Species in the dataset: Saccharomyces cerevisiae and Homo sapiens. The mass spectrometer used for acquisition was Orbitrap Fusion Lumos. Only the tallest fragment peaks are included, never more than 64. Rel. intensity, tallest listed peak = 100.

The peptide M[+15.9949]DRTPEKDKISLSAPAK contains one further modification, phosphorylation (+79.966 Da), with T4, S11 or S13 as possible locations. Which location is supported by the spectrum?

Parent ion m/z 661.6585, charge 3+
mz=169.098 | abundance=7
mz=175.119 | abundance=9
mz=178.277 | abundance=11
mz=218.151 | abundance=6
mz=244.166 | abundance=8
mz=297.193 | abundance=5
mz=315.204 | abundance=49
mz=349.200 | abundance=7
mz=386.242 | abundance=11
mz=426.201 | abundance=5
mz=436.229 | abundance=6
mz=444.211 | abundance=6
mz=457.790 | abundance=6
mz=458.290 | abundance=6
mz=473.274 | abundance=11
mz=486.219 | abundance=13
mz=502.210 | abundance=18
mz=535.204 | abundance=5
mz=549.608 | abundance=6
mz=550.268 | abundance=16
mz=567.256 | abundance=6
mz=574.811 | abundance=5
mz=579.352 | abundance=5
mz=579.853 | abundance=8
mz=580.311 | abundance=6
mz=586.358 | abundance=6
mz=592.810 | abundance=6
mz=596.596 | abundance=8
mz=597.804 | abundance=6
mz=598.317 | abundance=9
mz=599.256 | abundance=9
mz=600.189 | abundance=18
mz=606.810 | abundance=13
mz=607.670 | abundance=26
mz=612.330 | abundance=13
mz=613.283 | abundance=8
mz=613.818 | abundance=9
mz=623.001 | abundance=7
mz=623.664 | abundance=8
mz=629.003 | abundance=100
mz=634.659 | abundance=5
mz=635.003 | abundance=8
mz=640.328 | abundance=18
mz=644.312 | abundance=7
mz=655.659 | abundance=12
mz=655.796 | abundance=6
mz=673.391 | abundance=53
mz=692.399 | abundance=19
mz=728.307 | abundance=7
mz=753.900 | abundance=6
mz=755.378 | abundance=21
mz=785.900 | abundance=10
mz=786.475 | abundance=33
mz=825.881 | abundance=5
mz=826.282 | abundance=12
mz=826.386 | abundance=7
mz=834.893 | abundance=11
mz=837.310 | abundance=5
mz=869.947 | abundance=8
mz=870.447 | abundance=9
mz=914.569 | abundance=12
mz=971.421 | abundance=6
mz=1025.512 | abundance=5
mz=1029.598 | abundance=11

The location is T4: M[+15.9949]DRT[+79.9663]PEKDKISLSAPAK. Judged by y7 at 673.391, y13++ at 692.399 and y8 at 786.475, the fit is to T4 and not to S11. Ion evidence (y7 at 673.391, y13++ at 692.399 and y8 at 786.475) fits T4, not S13.

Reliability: 99%
Interpreted peaks:
ion	m/z
precursor-H3PO4+++	629.003
y7	673.391
y3	315.204
y8	786.475
y13++	692.399
precursor-CH4SO+++	640.328
b4-H3PO4	502.210
b4	600.189
b9-H3PO4++	550.268
b10-H3PO4++	606.810
b8-H3PO4++	486.219
b6	826.282
precursor-H2O+++	655.659
y9	914.569
y10	1029.598
b14++	834.893
y5	473.274
y4	386.242
b14-H3PO4++	785.900
b16-H3PO4++ M+1	870.447
internal PEKDK	598.317
b9++	599.256
b16-H3PO4++	869.947
b14-H2O++ M+1	826.386
b6-H3PO4	728.307
internal AP	169.098
y6	586.358
b8-H3PO4	971.421
y9++ M+1	458.290
y2	218.151
y9++	457.790
b10++	655.796
y3-H2O	297.193
b14-H2O++	825.881
y11++	579.352
b8++	535.204